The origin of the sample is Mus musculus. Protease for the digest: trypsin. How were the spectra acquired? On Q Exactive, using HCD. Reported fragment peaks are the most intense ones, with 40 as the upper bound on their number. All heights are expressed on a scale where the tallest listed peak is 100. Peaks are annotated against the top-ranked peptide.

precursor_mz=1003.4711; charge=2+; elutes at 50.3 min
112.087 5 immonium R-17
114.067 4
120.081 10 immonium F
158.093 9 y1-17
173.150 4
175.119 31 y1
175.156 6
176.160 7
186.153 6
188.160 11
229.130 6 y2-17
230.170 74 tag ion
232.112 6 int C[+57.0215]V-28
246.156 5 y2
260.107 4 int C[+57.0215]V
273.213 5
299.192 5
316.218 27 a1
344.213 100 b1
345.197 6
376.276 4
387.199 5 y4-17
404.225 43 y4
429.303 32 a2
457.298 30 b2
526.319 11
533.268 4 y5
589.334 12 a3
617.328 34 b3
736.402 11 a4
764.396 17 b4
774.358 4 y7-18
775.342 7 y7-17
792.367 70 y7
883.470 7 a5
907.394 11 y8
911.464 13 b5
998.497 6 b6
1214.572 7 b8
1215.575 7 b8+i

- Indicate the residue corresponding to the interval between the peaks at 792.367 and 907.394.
  A residue mass of 115.027, that of asparagine (N) with deamidation, matches the observed gap of 115.027.

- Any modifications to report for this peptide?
  Yes; a TMT 6/10/11-plex tag on the N-terminus, carbamidomethylation on C3, deamidation on N8 and carbamidomethylation on C9.

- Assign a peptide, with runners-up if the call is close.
  - [+229.1629]-NIC[+57.0215]FFSTN[+0.9840]C[+57.0215]VEGTAR	99%

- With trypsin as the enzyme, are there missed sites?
  None present.